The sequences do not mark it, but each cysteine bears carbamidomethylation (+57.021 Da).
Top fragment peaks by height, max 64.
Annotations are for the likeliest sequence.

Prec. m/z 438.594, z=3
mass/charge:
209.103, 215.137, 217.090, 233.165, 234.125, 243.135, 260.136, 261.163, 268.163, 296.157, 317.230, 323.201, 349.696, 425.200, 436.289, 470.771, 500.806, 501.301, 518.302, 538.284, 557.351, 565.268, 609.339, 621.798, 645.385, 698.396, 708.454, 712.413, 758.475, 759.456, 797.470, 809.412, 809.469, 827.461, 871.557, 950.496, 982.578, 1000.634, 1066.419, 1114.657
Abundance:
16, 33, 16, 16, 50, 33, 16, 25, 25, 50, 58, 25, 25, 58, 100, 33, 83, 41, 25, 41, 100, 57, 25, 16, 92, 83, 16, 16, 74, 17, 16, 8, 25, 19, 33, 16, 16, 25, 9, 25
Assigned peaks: y6 at 645.385 | y6++ at 323.201 | y7 at 758.475 | y8 at 871.557 | y8++ at 436.289 | y9++ at 500.806 | y10++ at 557.351 | b7 at 797.470 | y9-H2O at 982.578 | b3-H2O at 296.157 | b4-H2O at 425.200 | b5-H2O at 538.284 | int(LE-CO) at 215.137 | int(LE) at 243.135
Match: EALELLKEAIGK (almost certain)
Molecular formula: C59H104N14O19
Intensity explained: 52%
Backbone bonds with an ion: 6 of 11
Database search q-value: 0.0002
Observed mass: 1312.760 Da

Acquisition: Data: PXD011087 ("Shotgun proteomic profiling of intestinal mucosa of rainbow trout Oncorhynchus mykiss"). Material from Oncorhynchus mykiss was analysed. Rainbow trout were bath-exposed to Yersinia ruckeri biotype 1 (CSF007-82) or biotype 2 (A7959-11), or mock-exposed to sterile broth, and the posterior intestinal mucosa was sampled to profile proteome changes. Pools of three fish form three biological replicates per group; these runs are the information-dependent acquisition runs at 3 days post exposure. Conditions of this sample: material: posterior intestinal mucosa; treatment: Yersinia ruckeri biotype 1 (CSF007-82) bath exposure; time: 3 days post exposure; extract: FASP tryptic digest. Enzyme: trypsin. Note that the instrument was TripleTOF 5600.